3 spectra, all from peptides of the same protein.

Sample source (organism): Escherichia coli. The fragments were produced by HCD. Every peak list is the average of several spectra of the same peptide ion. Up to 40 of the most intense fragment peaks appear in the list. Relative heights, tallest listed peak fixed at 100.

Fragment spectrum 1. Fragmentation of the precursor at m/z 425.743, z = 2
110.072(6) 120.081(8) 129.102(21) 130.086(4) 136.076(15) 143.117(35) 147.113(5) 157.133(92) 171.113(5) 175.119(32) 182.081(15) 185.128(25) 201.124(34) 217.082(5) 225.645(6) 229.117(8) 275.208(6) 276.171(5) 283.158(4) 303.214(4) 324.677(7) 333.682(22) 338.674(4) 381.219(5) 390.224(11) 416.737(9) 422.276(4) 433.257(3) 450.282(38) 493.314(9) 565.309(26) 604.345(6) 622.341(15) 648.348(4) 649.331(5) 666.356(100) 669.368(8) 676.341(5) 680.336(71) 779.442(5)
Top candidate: ALTDFKR
Estimated confidence: near certain, 99%
Assigned peaks: 175.119 (y1+ +R) | 303.214 (y2+ +K) | 450.282 (y3+ +F) | 565.309 (y4+ +D) | 283.158 (y4++) | 666.356 (y5+ +T) | 333.682 (y5++) | 779.442 (y6+ +L) | 390.224 (y6++) | 185.128 (b2+ +AL) | 433.257 (y3-NH3+) | 648.348 (y5-H2O+) | 649.331 (y5-NH3+) | 324.677 (y5-H2O++) | 381.219 (y6-H2O++) | 157.133 (a2+) | 416.737 (precursor-H2O++) | 217.082 (int. TD) | 276.171 (int. FK) | 120.081 (imm F)

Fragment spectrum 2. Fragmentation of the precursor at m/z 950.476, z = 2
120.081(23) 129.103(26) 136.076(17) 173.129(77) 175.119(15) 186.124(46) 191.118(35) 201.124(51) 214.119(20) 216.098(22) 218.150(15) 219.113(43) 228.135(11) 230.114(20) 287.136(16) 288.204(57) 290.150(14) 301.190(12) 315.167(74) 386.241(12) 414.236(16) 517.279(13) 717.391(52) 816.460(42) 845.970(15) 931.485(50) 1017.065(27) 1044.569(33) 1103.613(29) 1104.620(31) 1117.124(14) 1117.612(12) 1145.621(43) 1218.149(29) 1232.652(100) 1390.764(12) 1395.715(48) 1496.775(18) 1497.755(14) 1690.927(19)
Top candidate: AFANTYSTLDVSLNDLR
Estimated confidence: near certain, 99%
Assigned peaks: 175.119 (y1+ +R) | 288.204 (y2+ +L) | 517.279 (y4+ +ND) | 717.391 (y6+ +SL) | 816.460 (y7+ +V) | 931.485 (y8+ +D) | 1044.569 (y9+ +L) | 1145.621 (y10+ +T) | 1232.652 (y11+ +S) | 1395.715 (y12+ +Y) | 1496.775 (y13+ +T) | 219.113 (b2+ +AF) | 290.150 (b3+ +A) | 191.118 (a2+) | 173.129 (int. SL-CO) | 201.124 (int. SL) | 216.098 (int. NT) | 228.135 (int. LN) | 287.136 (int. ANT) | 315.167 (int. SLN) | 414.236 (int. VSLN) | 120.081 (imm F) | 136.076 (imm Y) | 1497.755 (y13+ iso1)

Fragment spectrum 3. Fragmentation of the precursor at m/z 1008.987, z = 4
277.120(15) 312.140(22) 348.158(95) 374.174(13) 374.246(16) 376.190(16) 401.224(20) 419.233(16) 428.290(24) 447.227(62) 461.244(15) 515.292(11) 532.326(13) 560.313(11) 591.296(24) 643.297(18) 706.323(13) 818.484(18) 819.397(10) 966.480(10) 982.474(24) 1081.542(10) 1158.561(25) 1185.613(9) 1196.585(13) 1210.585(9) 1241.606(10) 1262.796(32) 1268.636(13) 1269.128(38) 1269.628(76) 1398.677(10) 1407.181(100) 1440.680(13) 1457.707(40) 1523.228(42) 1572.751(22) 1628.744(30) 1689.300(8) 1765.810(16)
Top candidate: AFEVLPTMVMTPYAAFQKELHGMTEEVYLDEMVGR
Estimated confidence: near certain, 99%
Assigned peaks: 591.296 (y5+) | 706.323 (y6+ +D) | 982.474 (y8+ +YL) | 1081.542 (y9+ +V) | 1210.585 (y10+ +E) | 1440.680 (y12+ +TE) | 1628.744 (y14+ +GM) | 1765.810 (y15+ +H) | 1241.606 (y21++) | 1407.181 (y24++ +PYA) | 1457.707 (y25++ +T) | 1523.228 (y26++ +M) | 1572.751 (y27++ +V) | 1158.561 (y30+++ +PTM) | 348.158 (b3+ +AFE) | 447.227 (b4+ +V) | 560.313 (b5+ +L) | 1398.677 (y24-NH3++) | 419.233 (a4+) | 277.120 (int. FE) | 376.190 (int. FEV)

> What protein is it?
Inducible lysine decarboxylase (cadA, P0A9H3).

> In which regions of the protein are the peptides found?
AFANTYSTLDVSLNDLR (81-97), ALTDFKR (552-558), AFEVLPTMVMTPYAAFQKELHGMTEEVYLDEMVGR (609-643).

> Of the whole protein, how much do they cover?
59/715 residues (8%).